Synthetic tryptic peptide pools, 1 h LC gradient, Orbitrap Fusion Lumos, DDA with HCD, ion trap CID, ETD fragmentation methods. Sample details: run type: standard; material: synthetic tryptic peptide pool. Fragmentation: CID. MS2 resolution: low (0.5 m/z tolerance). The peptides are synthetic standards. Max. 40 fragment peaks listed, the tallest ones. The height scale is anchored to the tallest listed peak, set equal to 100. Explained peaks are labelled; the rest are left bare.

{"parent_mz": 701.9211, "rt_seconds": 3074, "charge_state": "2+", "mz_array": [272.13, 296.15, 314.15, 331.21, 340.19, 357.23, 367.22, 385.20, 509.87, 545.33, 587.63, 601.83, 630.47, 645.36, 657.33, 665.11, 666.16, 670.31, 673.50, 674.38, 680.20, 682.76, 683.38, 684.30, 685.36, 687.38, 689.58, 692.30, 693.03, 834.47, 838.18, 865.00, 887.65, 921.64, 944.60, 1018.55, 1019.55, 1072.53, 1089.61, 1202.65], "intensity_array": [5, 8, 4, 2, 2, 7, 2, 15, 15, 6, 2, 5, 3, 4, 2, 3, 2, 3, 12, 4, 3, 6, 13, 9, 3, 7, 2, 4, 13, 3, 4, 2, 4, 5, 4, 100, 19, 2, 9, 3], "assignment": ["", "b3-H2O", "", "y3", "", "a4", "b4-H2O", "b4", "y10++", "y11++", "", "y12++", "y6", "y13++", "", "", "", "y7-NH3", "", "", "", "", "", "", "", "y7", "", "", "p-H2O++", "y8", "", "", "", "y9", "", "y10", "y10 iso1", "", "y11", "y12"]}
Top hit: LSLAPSFGSLVALK
Estimated confidence: very high
Close rivals: none in contention
Modifications: none; Formula: C66H111N15O18; Calculated monoisotopic mass: 1401.8232 Da; Error: +3.2 ppm; Matched intensity: 71%; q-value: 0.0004; Observed mass: 1401.828 Da; Termini: one end was not made by the enzyme; Residues the ladder does not order: S9-V11, A12-K14